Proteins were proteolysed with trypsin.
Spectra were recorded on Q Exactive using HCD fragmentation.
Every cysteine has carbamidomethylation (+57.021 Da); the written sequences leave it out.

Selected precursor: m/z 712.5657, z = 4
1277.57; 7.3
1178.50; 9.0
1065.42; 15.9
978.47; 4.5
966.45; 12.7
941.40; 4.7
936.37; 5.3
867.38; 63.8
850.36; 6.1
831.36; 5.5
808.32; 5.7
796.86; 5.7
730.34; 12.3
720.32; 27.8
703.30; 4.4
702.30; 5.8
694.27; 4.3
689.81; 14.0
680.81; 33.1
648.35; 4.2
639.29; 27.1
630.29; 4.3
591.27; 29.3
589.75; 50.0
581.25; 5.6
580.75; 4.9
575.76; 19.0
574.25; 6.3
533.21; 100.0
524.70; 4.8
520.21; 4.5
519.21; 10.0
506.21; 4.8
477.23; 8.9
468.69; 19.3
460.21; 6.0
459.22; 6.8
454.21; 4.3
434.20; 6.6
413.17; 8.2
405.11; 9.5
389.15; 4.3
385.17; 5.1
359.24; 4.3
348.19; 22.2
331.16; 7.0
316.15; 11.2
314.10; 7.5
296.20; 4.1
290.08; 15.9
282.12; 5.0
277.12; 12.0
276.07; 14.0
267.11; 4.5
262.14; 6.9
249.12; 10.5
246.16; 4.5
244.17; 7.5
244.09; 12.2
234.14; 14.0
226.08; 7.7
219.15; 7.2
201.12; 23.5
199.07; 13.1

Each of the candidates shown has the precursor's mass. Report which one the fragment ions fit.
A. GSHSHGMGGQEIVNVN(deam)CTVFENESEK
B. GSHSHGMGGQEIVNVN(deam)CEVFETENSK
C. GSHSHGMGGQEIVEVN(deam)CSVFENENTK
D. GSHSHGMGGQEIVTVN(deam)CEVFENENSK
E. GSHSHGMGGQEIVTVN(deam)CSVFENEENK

It is D, GSHSHGMGGQEIVTVN(deam)CEVFENENSK.

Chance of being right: 0.95
Explained peaks: {"internal-VT": 201.12, "internal-EN-H2O": 226.08, "y2": 234.14, "internal-EN": 244.09, "internal-FE-CO": 249.12, "internal-N(deam)C": 276.07, "internal-FE": 277.12, "b3": 282.12, "internal-CE": 290.08, "internal-TVN(deam)": 316.15, "y3-NH3": 331.16, "y3": 348.19, "internal-CEV": 389.15, "internal-N(deam)CE": 405.11, "y7^2": 434.20, "y4-H2O": 459.22, "b14^3": 460.21, "b10^2": 468.69, "y4": 477.23, "b5": 506.21, "b11-NH3^2": 524.70, "b11^2": 533.21, "y5-NH3": 574.25, "b12-H2O^2": 580.75, "b12-H2O^2 isotope": 581.25, "b12^2": 589.75, "y5": 591.27, "b13-H2O^2": 630.29, "b13^2": 639.29, "b14-H2O^2": 680.81, "b14^2": 689.81, "b7": 694.27, "y6-H2O": 702.30, "y6": 720.32, "b15-H2O^2": 730.34, "b16^2": 796.86, "b9": 808.32, "y7-NH3": 850.36, "y7": 867.38, "b10": 936.37, "b18^2": 941.40, "y8": 966.45, "b11": 1065.42, "b12": 1178.50, "b13": 1277.57}